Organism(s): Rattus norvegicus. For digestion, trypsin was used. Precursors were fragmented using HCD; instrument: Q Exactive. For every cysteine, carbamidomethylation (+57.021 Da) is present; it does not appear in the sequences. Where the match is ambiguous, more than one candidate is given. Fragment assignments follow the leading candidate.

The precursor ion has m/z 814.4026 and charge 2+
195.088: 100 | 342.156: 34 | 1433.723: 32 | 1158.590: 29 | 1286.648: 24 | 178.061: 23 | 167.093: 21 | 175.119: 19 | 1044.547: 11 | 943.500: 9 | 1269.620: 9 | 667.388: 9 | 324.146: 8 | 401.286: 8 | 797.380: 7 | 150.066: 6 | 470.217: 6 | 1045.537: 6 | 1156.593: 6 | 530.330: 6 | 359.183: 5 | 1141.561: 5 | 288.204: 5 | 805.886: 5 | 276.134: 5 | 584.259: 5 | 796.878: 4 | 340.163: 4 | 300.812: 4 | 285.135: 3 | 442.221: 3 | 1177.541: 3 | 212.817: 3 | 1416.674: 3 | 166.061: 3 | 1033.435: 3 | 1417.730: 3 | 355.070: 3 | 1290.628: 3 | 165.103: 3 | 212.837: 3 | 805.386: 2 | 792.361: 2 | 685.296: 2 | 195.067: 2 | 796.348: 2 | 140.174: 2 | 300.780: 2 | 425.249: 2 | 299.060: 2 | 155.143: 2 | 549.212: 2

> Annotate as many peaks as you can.
- b2, 195.088
- b3, 342.156
- y11, 1433.723
- y9, 1158.590
- y10, 1286.648
- a2, 167.093
- y1, 175.119
- y8, 1044.547
- y7, 943.500
- y10-NH3, 1269.620
- y5, 667.388
- b3-H2O, 324.146
- y3, 401.286
- b4, 470.217
- y4, 530.330
- y9-NH3, 1141.561
- y2, 288.204
- parent-NH3²⁺, 805.886
- internal-FQ, 276.134
- b5, 584.259
- internal-HF, 285.135
- a4, 442.221
- y11-NH3, 1416.674

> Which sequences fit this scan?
{"GHFQNTEFHELIR": "confident, 99%"}

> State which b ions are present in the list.
b2, b3, b4 and b5.

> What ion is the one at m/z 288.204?
Ion: y2. m/z: 288.204. Corresponds to the last 2 residues (IR), charge 1+.